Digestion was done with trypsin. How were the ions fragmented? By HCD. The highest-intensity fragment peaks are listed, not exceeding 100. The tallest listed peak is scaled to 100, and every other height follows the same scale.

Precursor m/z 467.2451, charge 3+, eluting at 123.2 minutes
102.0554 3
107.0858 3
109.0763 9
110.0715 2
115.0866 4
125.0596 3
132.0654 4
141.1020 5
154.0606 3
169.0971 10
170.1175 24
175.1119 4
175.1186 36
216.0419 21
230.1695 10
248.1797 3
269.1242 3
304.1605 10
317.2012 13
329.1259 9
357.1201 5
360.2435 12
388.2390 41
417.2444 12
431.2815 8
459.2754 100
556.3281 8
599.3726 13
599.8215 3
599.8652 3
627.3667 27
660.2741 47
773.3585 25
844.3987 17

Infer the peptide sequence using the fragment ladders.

The neutral mass is 1398.713 Da for the 3+ precursor at m/z 467.2451.

y series, C-terminal residue first, counted from water plus a proton (19.018):
y1 175.1186: +156.1008 = R
y2 304.1605: +129.0419 = E
y3 417.2444: +113.0839 = L/I
y4 660.2741: +243.0297 = Y(+79.97)
y5 773.3585: +113.0844 = L/I
y6 844.3987: +71.0402 = A
What remains between the final y ion and the whole peptide (MH+)? 555.32 = an unresolved gap

b series | from N-terminus | start H+ (1.007):
b1 317.2012: +316.1939 = S with the terminal +229.16
b2 388.2390: +71.0378 = A
b3 459.2754: +71.0364 = A
b4 556.3281: +97.0527 = P
b5 627.3667: +71.0386 = A

Assigned peptide (tmt)-SAAPAIY(ph)LER, theoretical mass 1398.711 Da. Note that the steps do not separate L from I.

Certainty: 0.99
Annotation:
mz,ion
102.0554,imm(E)
141.1020,internal AP-CO
169.0971,internal AP
175.1186,y1
216.0419,imm(Y(ph))
230.1695,whole tag
304.1605,y2
317.2012,b1
329.1259,internal IY(ph)-CO
357.1201,internal IY(ph)
360.2435,a2
388.2390,b2
417.2444,y3
431.2815,a3
459.2754,b3
556.3281,b4
599.3726,a5
627.3667,b5
660.2741,y4
773.3585,y5
844.3987,y6